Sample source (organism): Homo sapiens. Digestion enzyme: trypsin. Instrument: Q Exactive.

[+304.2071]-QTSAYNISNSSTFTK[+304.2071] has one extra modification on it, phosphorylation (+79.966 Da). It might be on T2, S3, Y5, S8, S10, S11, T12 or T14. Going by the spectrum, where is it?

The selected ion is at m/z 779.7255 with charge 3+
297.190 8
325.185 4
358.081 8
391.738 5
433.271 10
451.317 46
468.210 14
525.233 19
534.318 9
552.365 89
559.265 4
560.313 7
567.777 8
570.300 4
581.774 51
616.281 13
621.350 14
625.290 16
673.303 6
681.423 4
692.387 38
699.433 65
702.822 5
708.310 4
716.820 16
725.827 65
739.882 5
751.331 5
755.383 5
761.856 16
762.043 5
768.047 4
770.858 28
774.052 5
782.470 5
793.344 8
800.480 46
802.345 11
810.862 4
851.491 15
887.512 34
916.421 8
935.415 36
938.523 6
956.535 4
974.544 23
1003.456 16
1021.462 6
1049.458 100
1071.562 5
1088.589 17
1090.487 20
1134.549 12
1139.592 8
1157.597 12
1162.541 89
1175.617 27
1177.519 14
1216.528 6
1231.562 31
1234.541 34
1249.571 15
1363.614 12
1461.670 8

The modification resides on Y5; written in full, [+304.2071]-QTSAY[+79.9663]NISNSSTFTK[+304.2071]. The observation of b3 at 621.350 and b4 at 692.387 is consistent with Y5 and inconsistent with S3. When tested against b2 at 534.318, b3 at 621.350 and b4 at 692.387, the placement at Y5 holds and the placement at T2 does not. The assignment to Y5 agrees with b5 at 935.415, b6 at 1049.458 and b7 at 1162.541, while the assignment to S8 does not.

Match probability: 0.99
Interpreted peaks: 451.317 -> y1, 552.365 -> y2, 699.433 -> y3, 800.480 -> y4, 887.512 -> y5, 974.544 -> y6, 1088.589 -> y7, 1175.617 -> y8, 433.271 -> b1, 534.318 -> b2, 621.350 -> b3, 692.387 -> b4, 935.415 -> b5, 1049.458 -> b6, 1162.541 -> b7, 1249.571 -> b8, 1363.614 -> b9, 681.423 -> y3-18, 782.470 -> y4-18, 391.738 -> y4-18^2, 956.535 -> y6-18, 1071.562 -> y7-17, 1157.597 -> y8-18, 1231.562 -> b8-18, 1021.462 -> a6, 1134.549 -> a7, 774.052 -> parent-17^3, 358.081 -> int Y[+79.9663]N